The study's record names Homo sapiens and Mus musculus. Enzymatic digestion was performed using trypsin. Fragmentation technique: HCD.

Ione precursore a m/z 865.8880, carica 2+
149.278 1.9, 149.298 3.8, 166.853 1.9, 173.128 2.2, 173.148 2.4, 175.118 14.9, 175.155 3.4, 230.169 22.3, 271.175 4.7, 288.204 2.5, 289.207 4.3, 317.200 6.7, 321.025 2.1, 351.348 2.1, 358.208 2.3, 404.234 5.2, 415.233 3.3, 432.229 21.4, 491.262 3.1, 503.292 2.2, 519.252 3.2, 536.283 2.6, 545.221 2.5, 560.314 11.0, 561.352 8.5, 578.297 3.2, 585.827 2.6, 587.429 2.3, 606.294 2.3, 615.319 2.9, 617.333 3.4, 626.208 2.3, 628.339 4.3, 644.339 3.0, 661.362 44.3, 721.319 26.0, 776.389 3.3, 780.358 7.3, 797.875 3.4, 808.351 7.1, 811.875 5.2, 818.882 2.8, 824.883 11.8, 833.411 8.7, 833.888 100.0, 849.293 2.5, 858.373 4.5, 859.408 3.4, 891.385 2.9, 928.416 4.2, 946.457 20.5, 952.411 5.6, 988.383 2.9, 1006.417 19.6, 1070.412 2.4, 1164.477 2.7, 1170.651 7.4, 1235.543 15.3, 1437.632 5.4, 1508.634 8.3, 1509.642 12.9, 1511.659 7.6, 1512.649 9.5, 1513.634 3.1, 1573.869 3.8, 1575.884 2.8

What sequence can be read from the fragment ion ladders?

The precursor's neutral mass is 1729.761 Da, given m/z 865.8880 and charge 2+.

In the y series, reading runs from the C-terminus and begins at water plus a proton (19.018):
y1 175.118: +156.100 = R
y2 288.204: +113.086 = L/I
y ion 503.292: +215.088 = a mass that would fit N + T, or Q + S
y ion 560.314: +57.022 = G
y ion 661.362: +101.048 = T
y ion 776.389: +115.027 = D
Remaining mass between the last y ion and MH+: 954.38 = a stretch that the mass alone does not identify

Here is the b series, read from the N-terminus and starting from a proton (1.007):
b1 317.200: +316.193 = S with the terminal +229.16
b2 432.229: +115.029 = D
b4 606.294: +174.065 = a mass that would fit S + S
b5 721.319: +115.025 = D
b6 808.351: +87.032 = S
b8 1070.412: +262.061 = a mass that would fit D + M(+15.99), or M + M

Between the cleavages of b 808.351 and y 776.389, by the precursor mass: 147.04 = M(+15.99)

These steps get as far as (+229.16)-SD[174.065 Da]DSM(+15.99)DTG[215.088 Da]LR, leaving the gaps open. Mass does not tell L from I, so L stands for either.

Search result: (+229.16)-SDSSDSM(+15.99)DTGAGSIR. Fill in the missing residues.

SS accounts for the 174.065 gap (calc. 174.064).
AGS accounts for the 215.088 gap (calc. 215.091).
Whole peptide: calculated 1729.763 Da, measured 1729.761.

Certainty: firm, 99%
Annotation: {"175.12": "y1", "230.17": "cleaved tag", "271.18": "y2-NH3", "288.20": "y2", "289.21": "a1", "317.20": "b1", "358.21": "y3-NH3", "404.23": "a2", "415.23": "y4-NH3", "432.23": "b2", "491.26": "a3", "503.29": "y5", "560.31": "y6", "578.30": "a4", "606.29": "b4", "644.34": "y7-NH3", "661.36": "y7", "721.32": "b5", "776.39": "y8", "780.36": "a6", "808.35": "b6", "833.89": "prec-CH4SO(2+)", "891.39": "b7-CH4SO", "946.46": "y10-CH4SO", "1006.42": "b8-CH4SO", "1070.41": "b8", "1164.48": "b10-CH4SO", "1235.54": "y13-CH4SO"}